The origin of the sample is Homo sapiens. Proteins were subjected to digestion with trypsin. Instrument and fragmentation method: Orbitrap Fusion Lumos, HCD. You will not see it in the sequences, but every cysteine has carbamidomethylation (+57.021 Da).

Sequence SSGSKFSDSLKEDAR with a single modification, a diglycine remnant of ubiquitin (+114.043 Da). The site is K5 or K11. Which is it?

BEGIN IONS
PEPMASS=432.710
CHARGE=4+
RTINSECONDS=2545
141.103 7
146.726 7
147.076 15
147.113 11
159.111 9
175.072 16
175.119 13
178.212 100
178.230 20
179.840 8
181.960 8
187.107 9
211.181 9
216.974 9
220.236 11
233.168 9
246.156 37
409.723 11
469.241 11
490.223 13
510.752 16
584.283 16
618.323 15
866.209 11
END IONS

The fragment evidence, y9^2 at 510.752, y10^2 at 584.283 and y5 at 618.323, agrees with K5 but not with K11. The location is K5: SSGSK(gg)FSDSLKEDAR.

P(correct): 0.99
Peak annotations:
| m/z | ion |
|---|---|
| 147.076 | a2 |
| 175.072 | b2 |
| 175.119 | y1 |
| 246.156 | y2 |
| 409.723 | y7^2 |
| 490.223 | y4 |
| 510.752 | y9^2 |
| 584.283 | y10^2 |
| 618.323 | y5 |